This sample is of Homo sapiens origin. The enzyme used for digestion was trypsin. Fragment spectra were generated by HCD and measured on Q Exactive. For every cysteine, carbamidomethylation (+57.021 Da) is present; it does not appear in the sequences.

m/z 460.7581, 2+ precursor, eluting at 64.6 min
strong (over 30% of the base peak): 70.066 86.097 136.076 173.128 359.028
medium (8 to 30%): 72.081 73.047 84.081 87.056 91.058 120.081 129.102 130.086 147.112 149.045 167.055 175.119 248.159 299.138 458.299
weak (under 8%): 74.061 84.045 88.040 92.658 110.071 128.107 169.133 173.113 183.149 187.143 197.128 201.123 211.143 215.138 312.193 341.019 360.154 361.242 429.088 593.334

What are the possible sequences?
SIDFPLTK
Estimated probability: 99%
Other possibilities: none close

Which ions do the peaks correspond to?
70.07  imm(P)
74.06  imm(T)
84.08  imm(K-NH3)
86.10  imm(L/I)
88.04  imm(D)
120.08  imm(F)
129.10  y1-H2O
130.09  y1-NH3
147.11  y1
173.13  a2
183.15  int PL-CO
187.14  int LT-CO
197.13  int LT-H2O
201.12  b2
211.14  int PL
215.14  int LT
248.16  y2
312.19  int PLT
360.15  int DFP
361.24  y3
458.30  y4

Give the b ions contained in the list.
b2.

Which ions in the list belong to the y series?
y1, y2, y3 and y4.